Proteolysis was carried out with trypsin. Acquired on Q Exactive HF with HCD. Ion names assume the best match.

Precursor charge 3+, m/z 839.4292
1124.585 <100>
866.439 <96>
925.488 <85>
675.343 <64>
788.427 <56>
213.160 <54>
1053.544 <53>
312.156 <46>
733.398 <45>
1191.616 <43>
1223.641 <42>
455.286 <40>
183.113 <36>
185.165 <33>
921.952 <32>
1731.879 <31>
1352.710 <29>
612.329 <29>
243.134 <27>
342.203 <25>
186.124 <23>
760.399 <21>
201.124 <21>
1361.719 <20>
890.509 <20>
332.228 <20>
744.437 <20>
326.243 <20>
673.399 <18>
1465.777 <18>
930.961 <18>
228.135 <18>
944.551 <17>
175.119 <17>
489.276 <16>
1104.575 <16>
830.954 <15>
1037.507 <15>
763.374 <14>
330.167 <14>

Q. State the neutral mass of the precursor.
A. The calculation (m/z − 1.00728) × 3 returns 2515.266 Da.

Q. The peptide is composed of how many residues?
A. The peptide is 24 residues long.

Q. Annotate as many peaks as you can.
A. 183.113 b2-H2O, 201.124 b2, 312.156 b3-H2O, 330.167 b3, 332.228 y3, 673.399 y6, 744.437 y7, 760.399 y15²⁺, 866.439 y17²⁺, 921.952 y18-H2O²⁺, 930.961 y18²⁺, 944.551 y9, 1037.507 y20²⁺, 1104.575 y10, 1191.616 y11, 1361.719 y13, 1731.879 y17

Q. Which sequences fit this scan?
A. VTELNVEPDGTGLSC(cam)SLANNIGKK
Confidence in the match: firm, 99%

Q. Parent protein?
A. Peroxiredoxin-5 (Prx5, Q960M4), residues 167 to 190.

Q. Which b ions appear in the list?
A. b2 and b3.